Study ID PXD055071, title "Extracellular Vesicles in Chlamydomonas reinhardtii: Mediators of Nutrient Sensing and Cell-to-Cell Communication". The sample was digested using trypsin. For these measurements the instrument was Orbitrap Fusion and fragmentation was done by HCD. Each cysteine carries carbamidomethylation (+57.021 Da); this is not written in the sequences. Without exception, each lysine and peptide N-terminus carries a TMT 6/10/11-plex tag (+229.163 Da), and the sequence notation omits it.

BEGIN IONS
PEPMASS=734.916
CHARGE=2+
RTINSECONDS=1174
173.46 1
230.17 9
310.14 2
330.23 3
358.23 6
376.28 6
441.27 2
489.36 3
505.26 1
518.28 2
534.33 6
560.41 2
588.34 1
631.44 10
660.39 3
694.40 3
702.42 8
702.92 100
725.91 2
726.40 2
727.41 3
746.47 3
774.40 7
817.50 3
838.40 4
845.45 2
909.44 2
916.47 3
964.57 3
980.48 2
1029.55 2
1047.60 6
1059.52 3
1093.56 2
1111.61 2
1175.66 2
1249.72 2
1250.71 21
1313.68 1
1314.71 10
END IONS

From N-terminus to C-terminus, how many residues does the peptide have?
Residue count: 9.

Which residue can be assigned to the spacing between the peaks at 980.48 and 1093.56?
The observed gap, 113.08, agrees with the residue mass of leucine or isoleucine (L/I), 113.08.

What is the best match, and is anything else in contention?
QM[Oxidation]FADAALK
Assignment confidence: very high

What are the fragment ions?
  702.92 precursor-CH4SO++
  631.44 y4+
  230.17 intact tag
  774.40 b5-CH4SO+
  376.28 y1+
  1047.60 y8-CH4SO+
  358.23 b1+
  838.40 b5+
  817.50 y6+
  964.57 y7+
  330.23 a1+
  916.47 b7-CH4SO+
  489.36 y2+
  746.47 y5+
  726.40 precursor-NH3++
  441.27 b2-CH4SO+
  1111.61 y8+
  725.91 precursor-H2O++
  980.48 b7+
  1093.56 b8+
  909.44 b6+
  505.26 b2+
  588.34 b3-CH4SO+